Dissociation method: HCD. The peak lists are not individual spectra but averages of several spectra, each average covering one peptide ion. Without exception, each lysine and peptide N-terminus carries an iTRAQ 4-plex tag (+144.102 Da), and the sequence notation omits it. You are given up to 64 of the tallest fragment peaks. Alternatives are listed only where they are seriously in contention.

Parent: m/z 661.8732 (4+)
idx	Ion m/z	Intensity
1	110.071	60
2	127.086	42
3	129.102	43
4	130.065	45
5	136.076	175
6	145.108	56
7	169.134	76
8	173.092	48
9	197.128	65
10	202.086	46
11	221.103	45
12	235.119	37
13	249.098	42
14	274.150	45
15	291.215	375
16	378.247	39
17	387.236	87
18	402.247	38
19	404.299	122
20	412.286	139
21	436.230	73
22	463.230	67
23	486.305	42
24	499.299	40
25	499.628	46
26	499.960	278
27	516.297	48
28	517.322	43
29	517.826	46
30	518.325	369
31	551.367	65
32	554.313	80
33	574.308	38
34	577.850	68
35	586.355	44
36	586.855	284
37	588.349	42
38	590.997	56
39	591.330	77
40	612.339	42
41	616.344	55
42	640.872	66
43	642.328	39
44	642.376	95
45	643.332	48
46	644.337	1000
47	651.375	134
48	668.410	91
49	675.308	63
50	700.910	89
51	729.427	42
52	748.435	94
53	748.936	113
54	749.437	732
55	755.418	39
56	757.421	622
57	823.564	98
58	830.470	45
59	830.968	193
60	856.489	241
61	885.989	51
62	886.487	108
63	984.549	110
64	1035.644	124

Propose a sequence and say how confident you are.
ELQELVQYPVEHPDKFLK [high]

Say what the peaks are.
110.071,H immonium
136.076,Y immonium
145.108,tag ion
169.134,int PV-CO
197.128,int PV
235.119,int HP
274.150,b1+
291.215,y1+
387.236,b2+
404.299,y2+
412.286,y4++
463.230,int PVEH
499.960,y10+++
518.325,y6++
551.367,y3+
554.313,y11+++
577.850,y7-H2O++
586.855,y7++
616.344,a4+
642.376,y8-H2O++
644.337,b4+
651.375,y8++
675.308,int PVEHPD
700.910,y9++
729.427,a5+
749.437,y10++
757.421,b5+
823.564,y4+
830.968,y11++
856.489,b6+
885.989,y12-H2O++
886.487,y12-NH3++
984.549,b7+
1035.644,y6+

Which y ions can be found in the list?
y1, y2, y3, y4, y6, y7, y8, y9, y10 and y11.